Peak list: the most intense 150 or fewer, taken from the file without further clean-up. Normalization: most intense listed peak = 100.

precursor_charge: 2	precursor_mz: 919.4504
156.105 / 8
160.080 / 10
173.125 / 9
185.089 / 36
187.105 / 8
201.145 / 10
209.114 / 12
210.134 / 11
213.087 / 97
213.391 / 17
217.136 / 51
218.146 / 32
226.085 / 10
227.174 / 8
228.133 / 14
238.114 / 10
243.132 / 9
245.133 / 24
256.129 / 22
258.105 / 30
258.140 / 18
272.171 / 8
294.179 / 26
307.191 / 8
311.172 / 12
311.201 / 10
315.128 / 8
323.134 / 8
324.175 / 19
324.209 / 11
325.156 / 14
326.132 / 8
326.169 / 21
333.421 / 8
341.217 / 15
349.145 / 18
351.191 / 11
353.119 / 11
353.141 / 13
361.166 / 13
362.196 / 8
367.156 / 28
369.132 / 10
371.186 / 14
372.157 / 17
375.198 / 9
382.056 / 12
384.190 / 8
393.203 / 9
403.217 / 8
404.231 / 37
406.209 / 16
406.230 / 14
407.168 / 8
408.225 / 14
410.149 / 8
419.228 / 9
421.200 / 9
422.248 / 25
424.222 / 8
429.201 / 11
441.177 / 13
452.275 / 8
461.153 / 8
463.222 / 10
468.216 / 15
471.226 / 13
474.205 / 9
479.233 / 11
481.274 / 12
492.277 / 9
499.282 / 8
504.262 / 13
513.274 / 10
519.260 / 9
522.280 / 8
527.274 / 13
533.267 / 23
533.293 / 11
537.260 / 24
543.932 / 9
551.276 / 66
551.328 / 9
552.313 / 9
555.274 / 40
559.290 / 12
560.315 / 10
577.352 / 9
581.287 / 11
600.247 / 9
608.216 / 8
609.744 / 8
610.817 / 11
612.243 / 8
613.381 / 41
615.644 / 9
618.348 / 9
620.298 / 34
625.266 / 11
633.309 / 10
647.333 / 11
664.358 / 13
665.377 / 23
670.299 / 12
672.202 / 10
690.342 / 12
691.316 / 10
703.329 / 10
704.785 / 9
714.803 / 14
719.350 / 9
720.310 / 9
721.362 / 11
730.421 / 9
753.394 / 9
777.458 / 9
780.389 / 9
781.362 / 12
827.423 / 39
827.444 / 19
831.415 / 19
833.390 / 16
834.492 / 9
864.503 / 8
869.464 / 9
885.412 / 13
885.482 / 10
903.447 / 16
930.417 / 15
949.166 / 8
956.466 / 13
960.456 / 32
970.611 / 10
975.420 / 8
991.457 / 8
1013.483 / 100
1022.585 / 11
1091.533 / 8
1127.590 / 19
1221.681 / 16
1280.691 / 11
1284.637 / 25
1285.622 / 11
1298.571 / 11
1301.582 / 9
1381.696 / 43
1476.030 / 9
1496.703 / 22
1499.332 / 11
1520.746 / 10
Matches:
- MLPDPGTLGEYIEQFK (confidence 99%)
Mods: none; Monoisotopic mass: 1836.8968 Da; Matched intensity: 27%; Bond coverage: 11 of 15; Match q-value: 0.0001; Residues whose order the peaks leave open: M1-L2, G6-L8, F15-K16
Ions assigned:
  294.179 y2
  422.248 y3
  551.276 y4
  664.358 y5
  827.423 y6
  956.466 y7
  1013.483 y8
  1284.637 y11
  1381.696 y12
  1496.703 y13
  245.133 b2
  533.267 y4-H2O
  647.333 y5-NH3
  555.274 y9-NH3++
  324.175 b3-H2O
  217.136 a2
  256.129 internal PGT
  326.169 internal LPD
  367.156 internal PDPG
  581.287 internal PDPGTL

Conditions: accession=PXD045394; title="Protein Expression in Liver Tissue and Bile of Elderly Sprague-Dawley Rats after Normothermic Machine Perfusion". The sample was taken from Rattus norvegicus. Sample details: strain: Sprague-Dawley; material: liver tissue. Digestion protease: trypsin. What were the spectra measured on? impact II.